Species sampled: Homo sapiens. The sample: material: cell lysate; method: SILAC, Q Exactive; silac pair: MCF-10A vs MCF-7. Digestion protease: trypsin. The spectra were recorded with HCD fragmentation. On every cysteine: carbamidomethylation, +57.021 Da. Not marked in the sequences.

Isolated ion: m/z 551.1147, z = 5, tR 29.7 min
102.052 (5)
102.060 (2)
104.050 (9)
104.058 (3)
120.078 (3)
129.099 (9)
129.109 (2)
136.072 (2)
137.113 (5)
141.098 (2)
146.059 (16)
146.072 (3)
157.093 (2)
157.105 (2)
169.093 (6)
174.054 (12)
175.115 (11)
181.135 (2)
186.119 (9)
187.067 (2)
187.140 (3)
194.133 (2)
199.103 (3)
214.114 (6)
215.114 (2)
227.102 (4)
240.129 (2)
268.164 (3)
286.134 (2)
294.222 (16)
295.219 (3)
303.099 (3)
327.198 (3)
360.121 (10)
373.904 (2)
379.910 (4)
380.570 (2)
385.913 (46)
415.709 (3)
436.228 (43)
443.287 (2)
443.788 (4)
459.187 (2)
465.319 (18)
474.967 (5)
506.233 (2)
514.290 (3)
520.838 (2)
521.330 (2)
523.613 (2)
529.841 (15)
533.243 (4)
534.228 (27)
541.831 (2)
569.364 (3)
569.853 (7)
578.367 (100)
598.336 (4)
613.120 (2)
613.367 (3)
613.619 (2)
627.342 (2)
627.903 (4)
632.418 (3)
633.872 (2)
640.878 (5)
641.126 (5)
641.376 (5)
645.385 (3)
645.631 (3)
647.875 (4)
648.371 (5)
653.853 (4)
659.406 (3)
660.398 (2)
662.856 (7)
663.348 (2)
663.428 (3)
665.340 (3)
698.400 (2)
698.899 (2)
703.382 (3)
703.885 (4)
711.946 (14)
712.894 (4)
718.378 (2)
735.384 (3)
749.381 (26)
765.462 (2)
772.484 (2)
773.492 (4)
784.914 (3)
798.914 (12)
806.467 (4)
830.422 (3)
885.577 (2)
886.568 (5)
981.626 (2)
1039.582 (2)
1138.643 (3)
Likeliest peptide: (+42.01)-MEGVEEKKKEVPAVPETLKKKRR, good
Matched intensity: 43%
Organism: Homo sapiens
Peak assignments:
  227.102 internal PE
  268.164 internal VPA
  303.099 b2
  360.121 b3
  385.913 y9+++
  459.187 b4
  465.319 y7++
  474.967 y12+++
  520.838 y8-H2O++
  521.330 y8-NH3++
  529.841 y8++
  569.364 y9-H2O++
  569.853 y9-NH3++
  578.367 y9++
  627.903 y10++
  665.340 b11++
  711.946 y12++
  749.381 b13++
  798.914 b14++